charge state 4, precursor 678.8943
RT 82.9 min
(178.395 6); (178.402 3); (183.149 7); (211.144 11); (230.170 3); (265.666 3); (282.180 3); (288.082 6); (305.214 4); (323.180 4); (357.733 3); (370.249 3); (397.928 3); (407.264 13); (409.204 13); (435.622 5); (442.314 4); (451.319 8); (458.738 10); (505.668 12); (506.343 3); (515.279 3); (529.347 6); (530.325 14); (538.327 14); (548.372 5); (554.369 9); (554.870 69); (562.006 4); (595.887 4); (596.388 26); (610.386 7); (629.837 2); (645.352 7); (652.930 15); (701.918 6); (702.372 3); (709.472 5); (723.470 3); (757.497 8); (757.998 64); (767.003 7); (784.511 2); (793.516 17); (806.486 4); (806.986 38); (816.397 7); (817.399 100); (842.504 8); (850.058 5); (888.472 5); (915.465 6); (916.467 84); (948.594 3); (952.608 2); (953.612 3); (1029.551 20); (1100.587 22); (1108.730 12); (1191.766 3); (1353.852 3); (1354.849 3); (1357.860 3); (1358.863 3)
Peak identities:
mz,ion
817.399,b5
916.467,b6
554.870,y4++
757.998,y8-H3PO4++
806.986,y8++
596.388,y5-H3PO4++
1100.587,b8
1029.551,b7
793.516,y9-H3PO4++
652.930,y6-H3PO4++
538.327,y8+++
530.325,b2
1108.730,y4
211.144,internal-PL
451.319,y1
842.504,y9++
183.149,internal-PL-CO
645.352,b3
288.082,internal-DGD
701.918,y6++
709.472,y7-H3PO4++
850.058,y10-H3PO4++
888.472,a6
562.006,y9+++
305.214,intact tag
442.314,y2++
1191.766,y5-H3PO4
370.249,y4+++
282.180,internal-IAP
506.343,y3++
702.372,b4
Plausible peptides:
- [+304.2071]-PQDGDVIAPLIT[+79.9663]PQK[+304.2071]K[+304.2071]	very strong, 99%
Calculated monoisotopic mass: 2711.5445 Da
Share of listed intensity explained: 78%
Bonds covered: 12 of 15
Taxon: Homo sapiens
Measured neutral mass: 2711.548 Da
Order not shown by the fragments: P1-Q2, P9-L10, I11-T12

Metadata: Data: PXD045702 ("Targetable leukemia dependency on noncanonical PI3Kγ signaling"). Source species: Homo sapiens. Sample details: extract: phosphopeptide enrichment (Fe-NTA). The protease here was trypsin. The instrument in this experiment was Orbitrap Fusion Lumos; ions were fragmented by HCD.